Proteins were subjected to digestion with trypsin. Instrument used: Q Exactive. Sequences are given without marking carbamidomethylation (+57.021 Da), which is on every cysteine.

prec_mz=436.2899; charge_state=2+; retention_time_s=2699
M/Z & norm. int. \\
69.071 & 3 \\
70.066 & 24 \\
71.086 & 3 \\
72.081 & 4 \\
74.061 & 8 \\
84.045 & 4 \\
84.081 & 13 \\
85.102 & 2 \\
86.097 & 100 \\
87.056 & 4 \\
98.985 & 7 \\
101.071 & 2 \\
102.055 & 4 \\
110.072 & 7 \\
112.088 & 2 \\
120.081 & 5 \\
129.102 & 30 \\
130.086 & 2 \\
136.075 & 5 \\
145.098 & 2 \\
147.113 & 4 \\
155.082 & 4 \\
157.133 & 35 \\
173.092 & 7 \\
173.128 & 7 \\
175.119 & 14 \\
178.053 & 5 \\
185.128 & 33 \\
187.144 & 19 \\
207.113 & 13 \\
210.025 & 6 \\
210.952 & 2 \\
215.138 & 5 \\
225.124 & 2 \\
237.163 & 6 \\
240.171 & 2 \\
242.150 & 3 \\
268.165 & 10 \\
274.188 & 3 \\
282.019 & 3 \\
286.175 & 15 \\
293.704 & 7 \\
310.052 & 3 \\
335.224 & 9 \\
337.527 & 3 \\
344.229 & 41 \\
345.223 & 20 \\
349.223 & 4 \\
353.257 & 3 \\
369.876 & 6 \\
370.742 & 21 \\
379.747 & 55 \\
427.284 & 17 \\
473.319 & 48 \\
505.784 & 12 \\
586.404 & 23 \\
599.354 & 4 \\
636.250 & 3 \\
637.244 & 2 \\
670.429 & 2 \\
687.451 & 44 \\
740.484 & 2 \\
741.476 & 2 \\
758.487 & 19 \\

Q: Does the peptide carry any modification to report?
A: No, none.

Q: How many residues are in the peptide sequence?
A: Peptide length = 8 residues.

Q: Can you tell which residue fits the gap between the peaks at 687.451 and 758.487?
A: Here the gap is 71.036, a match for alanine (A) with its residue mass of 71.037.

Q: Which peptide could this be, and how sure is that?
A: {"IATIKAVR": 0.99}

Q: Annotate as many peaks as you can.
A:
- L/I immonium, 86.097
- y7++, 379.747
- y4, 473.319
- y6, 687.451
- y6++, 344.229
- a2, 157.133
- b2, 185.128
- y5, 586.404
- y7-H2O++, 370.742
- y3, 345.223
- int TI-CO, 187.144
- y7, 758.487
- prec-H2O++, 427.284
- b3, 286.175
- y1, 175.119
- K-NH3 immonium, 84.081
- b3-H2O, 268.165
- y6-H2O++, 335.224
- T immonium, 74.061
- y5++, 293.704
- int AT, 173.092
- y4++, 237.163
- int TI, 215.138
- V immonium, 72.081
- int AT-H2O, 155.082
- y2, 274.188
- int AT-CO, 145.098
- y7-H2O, 740.484
- y6-NH3, 670.429
- R-NH3 immonium, 112.088

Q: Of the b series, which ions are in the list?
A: b2 and b3.

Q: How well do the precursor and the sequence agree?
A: Calc. m/z 436.2898, error +0.2 ppm.

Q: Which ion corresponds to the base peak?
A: m/z 86.097 is assigned as L/I immonium, that is, the immonium ion of leucine or isoleucine.